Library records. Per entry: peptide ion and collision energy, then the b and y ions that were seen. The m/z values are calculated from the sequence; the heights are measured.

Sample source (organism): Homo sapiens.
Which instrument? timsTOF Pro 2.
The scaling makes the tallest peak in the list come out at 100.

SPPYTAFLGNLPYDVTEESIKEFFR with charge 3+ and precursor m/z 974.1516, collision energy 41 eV
```
282.145 <59.3> b3,
445.208 <36.8> b4,
469.256 <45.6> y3,
528.280 <22.0> y8(2+),
546.256 <57.1> b5,
598.298 <34.1> y4,
617.293 <67.6> b6,
726.393 <21.4> y5,
750.372 <21.4> y12(2+),
764.361 <42.8> b7,
877.445 <41.7> b8,
880.430 <28.0> y14(2+),
926.509 <10.4> y7,
934.467 <11.5> b9,
936.973 <58.8> y15(2+),
993.994 <51.1> y16(2+),
1022.505 <54.4> y17(2+),
1048.510 <25.8> b10,
1055.552 <11.0> y8,
1079.047 <100.0> y18(2+),
1152.581 <35.2> y19(2+),
1161.594 <16.5> b11,
1184.595 <25.8> y9,
1188.099 <47.2> y20(2+),
1226.600 <48.9> b22(2+),
1238.623 <36.3> y21(2+),
1285.642 <37.9> y10,
1368.681 <43.4> y23(2+)
```